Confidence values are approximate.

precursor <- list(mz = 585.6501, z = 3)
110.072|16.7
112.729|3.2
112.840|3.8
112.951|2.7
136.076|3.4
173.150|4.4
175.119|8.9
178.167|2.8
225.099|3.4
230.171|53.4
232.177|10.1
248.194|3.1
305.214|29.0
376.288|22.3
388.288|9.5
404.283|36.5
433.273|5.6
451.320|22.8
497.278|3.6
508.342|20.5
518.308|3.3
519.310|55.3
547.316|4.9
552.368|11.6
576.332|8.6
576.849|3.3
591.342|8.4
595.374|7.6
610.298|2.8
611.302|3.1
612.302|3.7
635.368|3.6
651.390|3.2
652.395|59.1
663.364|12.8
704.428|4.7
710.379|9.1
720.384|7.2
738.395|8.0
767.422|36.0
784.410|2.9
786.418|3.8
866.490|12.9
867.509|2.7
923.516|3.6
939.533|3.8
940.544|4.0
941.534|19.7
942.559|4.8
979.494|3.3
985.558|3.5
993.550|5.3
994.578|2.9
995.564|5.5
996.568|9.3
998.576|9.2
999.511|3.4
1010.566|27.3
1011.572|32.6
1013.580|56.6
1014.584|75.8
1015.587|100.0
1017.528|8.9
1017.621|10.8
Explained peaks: immonium H 110.072, whole tag 305.214, b1 433.273, y1 451.320, y2 552.368, b3 591.342, b4 704.428
Top hit: [+304.2071]-QSALC[+57.0215]DSHTK[+304.2071] (confidence 90%)
PTMs: a TMTpro tag on the N-terminus, carbamidomethylation on C5 and a TMTpro tag on K10
Formula: C61[13C]14H125N17[15N]4O24S
Monoisotopic mass: 1753.9278 Da
Mass error: +0.4 ppm
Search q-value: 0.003
Observed mass: 1753.928 Da
Residues whose order the peaks leave open: S2-A3, C5-H8

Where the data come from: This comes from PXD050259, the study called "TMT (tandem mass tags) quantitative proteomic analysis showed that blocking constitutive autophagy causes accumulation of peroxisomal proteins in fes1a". This one is from Arabidopsis thaliana. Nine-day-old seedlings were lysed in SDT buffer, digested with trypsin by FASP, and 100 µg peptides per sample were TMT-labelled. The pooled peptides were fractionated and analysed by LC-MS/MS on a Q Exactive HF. The sample: material: seedlings; medium: MS solid medium. Proteins were subjected to digestion with trypsin. Mass spectrometer Q Exactive HF, fragmentation HCD.